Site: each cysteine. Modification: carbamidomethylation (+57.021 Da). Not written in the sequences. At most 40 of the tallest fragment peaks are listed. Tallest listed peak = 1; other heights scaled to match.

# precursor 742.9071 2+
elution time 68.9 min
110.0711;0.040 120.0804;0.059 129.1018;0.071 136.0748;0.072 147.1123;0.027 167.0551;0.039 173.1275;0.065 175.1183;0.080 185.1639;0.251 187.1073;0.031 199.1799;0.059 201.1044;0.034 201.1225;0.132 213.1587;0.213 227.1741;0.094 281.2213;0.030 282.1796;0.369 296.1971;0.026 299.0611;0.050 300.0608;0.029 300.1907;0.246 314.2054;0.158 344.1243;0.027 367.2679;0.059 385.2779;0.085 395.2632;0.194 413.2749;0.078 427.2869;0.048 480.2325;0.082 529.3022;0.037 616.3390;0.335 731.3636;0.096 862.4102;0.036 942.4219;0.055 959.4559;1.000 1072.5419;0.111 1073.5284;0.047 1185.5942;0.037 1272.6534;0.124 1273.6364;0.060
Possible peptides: {"IVSLLPMDSGPVTR": "99%"}
Mods: none | Chemical formula: C65H113N17O20S | Calculated mass: 1483.8069 Da | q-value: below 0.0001 | From protein: Putative Universal stress protein (NITMOv2_3831, A0A0K2GGY3) | Taxon: Nitrospira moscoviensis | Neutral mass: 1483.800 Da | Residues the ladder does not order: I1-V2, G10-T13
What each peak is: 173.1275 (int. SL-CO), 175.1183 (y1), 185.1639 (a2), 187.1073 (int. VS), 199.1799 (int. LL-CO), 201.1225 (int. SL), 213.1587 (b2), 227.1741 (int. LL), 282.1796 (b3-H2O), 296.1971 (int. SLL-H2O), 300.1907 (b3), 314.2054 (int. SLL), 344.1243 (int. PMD), 385.2779 (a4), 395.2632 (b4-H2O), 413.2749 (b4), 480.2325 (y9++), 529.3022 (y5), 616.3390 (y6), 731.3636 (y7), 862.4102 (y8), 959.4559 (y9), 1072.5419 (y10), 1272.6534 (y12)

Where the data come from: Source organism: Nitrospira moscoviensis. Experimental condition: run type: fraction series; strain: M-1; genome: NZ_CP011801.1; material: cells; medium: NOB mineral salts medium with nitrite; setting: membrane bioreactor, steady state; extract: soluble protein fraction, high pH reversed-phase fractionated; fraction: high pH fraction 6. The protein sample was treated with trypsin for digestion. These spectra were measured on Q Exactive.